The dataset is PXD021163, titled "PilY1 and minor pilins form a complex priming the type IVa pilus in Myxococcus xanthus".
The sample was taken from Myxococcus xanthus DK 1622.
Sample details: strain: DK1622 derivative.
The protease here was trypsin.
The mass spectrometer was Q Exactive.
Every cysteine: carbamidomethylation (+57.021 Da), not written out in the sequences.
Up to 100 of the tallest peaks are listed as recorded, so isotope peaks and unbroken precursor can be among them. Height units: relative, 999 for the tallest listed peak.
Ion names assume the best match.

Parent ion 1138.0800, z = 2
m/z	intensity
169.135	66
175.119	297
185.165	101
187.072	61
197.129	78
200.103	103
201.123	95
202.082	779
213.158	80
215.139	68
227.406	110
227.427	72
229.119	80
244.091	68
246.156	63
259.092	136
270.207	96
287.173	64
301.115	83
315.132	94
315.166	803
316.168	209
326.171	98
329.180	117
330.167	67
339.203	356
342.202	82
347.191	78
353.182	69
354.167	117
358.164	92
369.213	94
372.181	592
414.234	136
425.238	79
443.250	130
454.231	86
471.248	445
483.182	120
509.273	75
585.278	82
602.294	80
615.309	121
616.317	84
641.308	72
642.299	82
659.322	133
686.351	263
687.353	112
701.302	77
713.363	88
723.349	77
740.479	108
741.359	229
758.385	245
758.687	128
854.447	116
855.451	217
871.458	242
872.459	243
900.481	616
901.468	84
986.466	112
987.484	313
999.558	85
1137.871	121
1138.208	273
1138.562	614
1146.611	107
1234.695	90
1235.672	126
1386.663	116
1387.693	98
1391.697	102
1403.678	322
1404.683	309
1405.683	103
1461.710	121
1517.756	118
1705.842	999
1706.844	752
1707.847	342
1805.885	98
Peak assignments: 175.119 = y1 +R, 246.156 = y2 +A, 900.481 = y8, 999.558 = y9 +V, 1146.611 = y10 +F, 1461.710 = y13 +ADE, 1705.842 = y15 +PF, 259.092 = b2 +EE, 372.181 = b3 +L, 471.248 = b4 +V, 354.167 = b3-H2O, 443.250 = a4, 316.168 = int PFA, 342.202 = int ELV, 358.164 = int DLE, 1706.844 = y15 iso1, 1707.847 = y15 iso2
Possible peptides:
- EELVVPFADEFVPTVDLEAR	toss-up
- EELVVPFADEFVPTVDIEAR	toss-up
I/L variants: identical fragment masses.
Measured neutral mass: 2274.145 Da